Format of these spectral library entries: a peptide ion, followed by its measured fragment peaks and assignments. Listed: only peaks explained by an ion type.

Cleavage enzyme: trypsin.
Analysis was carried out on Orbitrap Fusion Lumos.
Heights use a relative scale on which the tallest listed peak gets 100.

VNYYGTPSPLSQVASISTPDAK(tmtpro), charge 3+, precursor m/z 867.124
213.087,8.3 int. PD
214.119,22.5 b2
216.097,4.1 int. SQ
278.113,4.6 int. NY
305.215,7.5 tag ion
367.721,30.6 y4++
377.182,21.8 b3
395.228,6.8 int. PSPL
426.233,6.6 int. PLSQ
451.320,38.6 y1
522.357,36.8 y2
525.301,5.0 int. PLSQV
610.320,5.3 int. PSPLSQ
637.383,22.3 y3
680.300,5.8 b6-H2O
698.312,5.6 b6
734.436,100.0 y4
835.485,14.0 y5
922.516,31.1 y6
1122.622,5.3 y8
1193.664,5.7 y9
Estimated confidence: firm, 99%

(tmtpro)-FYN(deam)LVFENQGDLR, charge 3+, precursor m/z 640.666
120.080,29.1 immonium F
136.075,7.9 immonium Y
175.119,8.9 y1
219.149,5.5 int. VF-CO
247.143,3.2 int. VF
249.123,9.7 int. FE-CO
271.175,3.5 y2-NH3
277.117,8.3 int. FE
279.097,5.2 int. YN(deam)
288.202,58.0 y2
305.214,5.9 tag ion
403.230,3.1 y3
415.157,2.5 int. NQGD
424.287,6.7 a1
452.282,35.4 b1
460.250,17.2 y4
571.284,5.7 y5-NH3
587.350,3.7 a2
588.308,10.5 y5
615.345,25.4 b2
685.323,10.2 y6-NH3
702.351,43.0 y6
730.372,100.0 b3
813.384,5.5 y7-H2O
814.370,7.1 y7-NH3
815.461,10.6 a4
831.394,34.8 y7
843.455,83.4 b4
914.529,4.9 a5
942.527,24.3 b5
961.434,7.3 y8-NH3
978.460,59.5 y8
1060.507,2.0 y9-NH3
1077.531,14.2 y9
1089.587,2.1 b6
Estimated confidence: firm, 99%

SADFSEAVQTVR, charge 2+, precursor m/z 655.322
120.081,14.3 immonium F
159.076,25.3 b2
175.119,9.9 y1
199.071,1.7 int. SE-H2O
217.082,2.6 int. SE
217.096,2.4 int. FS-H2O
235.107,26.0 int. FS
256.092,2.6 b3-H2O
263.102,5.3 int. DF
274.103,50.8 b3
274.187,4.6 y2
288.118,6.4 int. SEA
329.181,1.7 int. VQT
332.123,5.1 int. DFS-H2O
350.134,3.5 int. DFS
358.208,3.7 y3-NH3
375.234,10.7 y3
387.186,2.0 int. SEAV
393.176,5.7 a4
403.161,2.2 b4-H2O
421.171,2.4 b4
435.188,1.9 int. FSEA
485.282,2.6 y4-H2O
486.266,5.3 y4-NH3
490.190,1.4 b5-H2O
503.293,24.9 y4
508.203,1.5 b5
585.334,1.1 y5-NH3
602.361,30.8 y5
619.234,1.1 b6-H2O
673.398,56.2 y6
690.272,1.4 b7-H2O
708.281,1.1 b7
784.430,5.1 y7-H2O
785.419,1.5 y7-NH3
802.440,48.7 y7
871.461,7.4 y8-H2O
872.450,2.4 y8-NH3
889.472,100.0 y8
1018.528,3.6 y9-H2O
1036.540,32.4 y9
1133.556,2.8 y10-H2O
1134.545,1.0 y10-NH3
1151.567,26.1 y10
Estimated confidence: firm, 99%